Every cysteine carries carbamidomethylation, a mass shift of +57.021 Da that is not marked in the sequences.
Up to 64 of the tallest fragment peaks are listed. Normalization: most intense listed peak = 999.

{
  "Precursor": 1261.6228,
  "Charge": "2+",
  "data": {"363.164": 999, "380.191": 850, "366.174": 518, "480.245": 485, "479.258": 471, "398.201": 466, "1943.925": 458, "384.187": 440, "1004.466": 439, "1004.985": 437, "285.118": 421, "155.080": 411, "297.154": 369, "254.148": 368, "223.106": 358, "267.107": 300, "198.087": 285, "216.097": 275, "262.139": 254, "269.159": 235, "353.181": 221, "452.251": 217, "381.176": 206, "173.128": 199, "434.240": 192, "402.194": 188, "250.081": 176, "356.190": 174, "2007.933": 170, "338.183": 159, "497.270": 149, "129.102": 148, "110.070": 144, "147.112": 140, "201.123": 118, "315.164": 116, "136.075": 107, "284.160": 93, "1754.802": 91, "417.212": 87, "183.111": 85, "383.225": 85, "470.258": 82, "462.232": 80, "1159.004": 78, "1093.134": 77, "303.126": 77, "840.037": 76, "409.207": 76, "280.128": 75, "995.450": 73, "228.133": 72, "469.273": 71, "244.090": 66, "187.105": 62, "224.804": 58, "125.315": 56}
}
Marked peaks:
- y1 +K, 147.112
- y2 +D, 262.139
- y3 +F, 409.207
- y4 +A, 480.245
- y16, 1754.802
- y19 +PGV, 2007.933
- y19(2+), 1004.466
- b3 +GGT, 216.097
- b4 +V, 315.164
- b5 +S, 402.194
- y1-H2O, 129.102
- y4-H2O, 462.232
- b3-H2O, 198.087
- b4-H2O, 297.154
- b5-H2O, 384.187
- b6-H2O, 497.270
- internal-GDA, 244.090
- internal-PGV, 254.148
- internal-PGVY, 417.212
- immonium H, 110.070
- immonium Y, 136.075
Top hit: GGTVSIPGVYAGPIHGFLM[Oxidation]GDAFDK, 90%
Mods: oxidation on M19; Molecular formula: C115H172N28O34S; Calculated mass: 2521.2311 Da; Precursor mass error: -0.0 ppm; Intensity explained: 34%; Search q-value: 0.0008; Order not shown by the fragments: G1-T3, P7-V9, Y10-D21

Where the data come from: Proteolysis was carried out with trypsin. Analysis was carried out on Q Exactive. Fragment m/z values are singly charged equivalents where a charge could be assigned, and as recorded otherwise.